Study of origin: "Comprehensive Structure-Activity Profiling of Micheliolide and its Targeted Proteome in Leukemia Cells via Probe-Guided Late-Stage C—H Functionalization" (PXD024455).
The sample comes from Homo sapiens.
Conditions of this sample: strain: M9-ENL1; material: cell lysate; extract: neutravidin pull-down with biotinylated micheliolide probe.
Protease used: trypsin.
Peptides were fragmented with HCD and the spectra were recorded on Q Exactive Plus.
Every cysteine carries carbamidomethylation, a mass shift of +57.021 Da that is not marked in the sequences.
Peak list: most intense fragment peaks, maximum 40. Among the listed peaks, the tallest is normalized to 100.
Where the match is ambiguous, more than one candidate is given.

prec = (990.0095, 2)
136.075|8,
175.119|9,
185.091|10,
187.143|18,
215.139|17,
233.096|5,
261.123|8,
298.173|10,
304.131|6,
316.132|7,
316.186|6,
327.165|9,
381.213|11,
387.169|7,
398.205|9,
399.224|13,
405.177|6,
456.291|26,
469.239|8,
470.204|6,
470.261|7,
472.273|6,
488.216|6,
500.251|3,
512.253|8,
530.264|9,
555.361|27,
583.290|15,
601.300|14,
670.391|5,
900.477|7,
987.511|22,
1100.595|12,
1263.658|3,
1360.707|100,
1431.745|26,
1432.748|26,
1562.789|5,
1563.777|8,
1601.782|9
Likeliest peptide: TLTTMAPYLSTEDVPLAR (confidence 99%)
PTMs: none
Elemental formula: C87H143N21O29S
Precursor error: -1.9 ppm
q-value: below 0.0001
Source protein: Importin-4 (IPO4, Q8TEX9)
Position in protein: 183-200
Taxon: Homo sapiens
Observed mass: 1978.004 Da
What each peak is:
136.075|8 "imm Y",
175.119|9 "y1",
185.091|10 "unassigned",
187.143|18 "a2",
215.139|17 "b2",
233.096|5 "internal TM",
261.123|8 "internal PY",
298.173|10 "b3-H2O",
304.131|6 "internal TMA",
316.132|7 "unassigned",
316.186|6 "b3",
327.165|9 "unassigned",
381.213|11 "unassigned",
387.169|7 "unassigned",
398.205|9 "unassigned",
399.224|13 "b4-H2O",
405.177|6 "internal TTMA",
456.291|26 "y4",
469.239|8 "unassigned",
470.204|6 "unassigned",
470.261|7 "unassigned",
472.273|6 "unassigned",
488.216|6 "unassigned",
500.251|3 "unassigned",
512.253|8 "unassigned",
530.264|9 "b5-H2O",
555.361|27 "y5",
583.290|15 "unassigned",
601.300|14 "b6-H2O",
670.391|5 "y6",
900.477|7 "y8",
987.511|22 "y9",
1100.595|12 "y10",
1263.658|3 "y11",
1360.707|100 "y12",
1431.745|26 "y13",
1432.748|26 "y13 isotope",
1562.789|5 "y14",
1563.777|8 "unassigned",
1601.782|9 "unassigned"